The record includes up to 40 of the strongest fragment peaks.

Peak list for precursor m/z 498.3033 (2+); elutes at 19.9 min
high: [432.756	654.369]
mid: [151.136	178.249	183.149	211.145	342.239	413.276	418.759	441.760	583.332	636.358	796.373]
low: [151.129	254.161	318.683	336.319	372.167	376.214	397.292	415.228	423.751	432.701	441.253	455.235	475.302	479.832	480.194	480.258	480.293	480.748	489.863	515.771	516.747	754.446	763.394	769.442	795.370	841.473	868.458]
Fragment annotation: b6 (654.369); b8 2+ (432.756); y3 (342.239); b5 (583.332); PL internal (211.145); b6-H2O (636.358); y4 (413.276); PL-CO internal (183.149); b7 2+ (376.214); b2 (254.161); b8-H2O 2+ (423.751); b6-H2O 2+ (318.683); b4 (455.235)
Possible sequences: {"RPSNKAPLL": "secure, 99%"}
Mods: none
Elemental formula: C44H78N14O12
Precursor error: -0.3 ppm
Share of listed intensity explained: 54%
Protein: Histone-lysine N-methyltransferase EHMT1 (EHMT1, Q9H9B1)
Species: Homo sapiens
Measured neutral mass: 994.592 Da
Residues the ladder does not order: R1-P2, S3-N4

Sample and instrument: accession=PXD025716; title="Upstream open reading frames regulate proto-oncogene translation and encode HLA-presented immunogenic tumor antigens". Sampled organism(s): Homo sapiens. Recorded for this sample: material: CD34-enriched hematopoietic progenitor cells from mobilized blood; clinical group: benign (no hematological malignancy); extract: HLA class I peptides (W6/32 immunoaffinity); method: nano-LC-MS/MS, Orbitrap Fusion Lumos, CID, positive. No protease was used to prepare these peptides. The method of fragmentation was CID.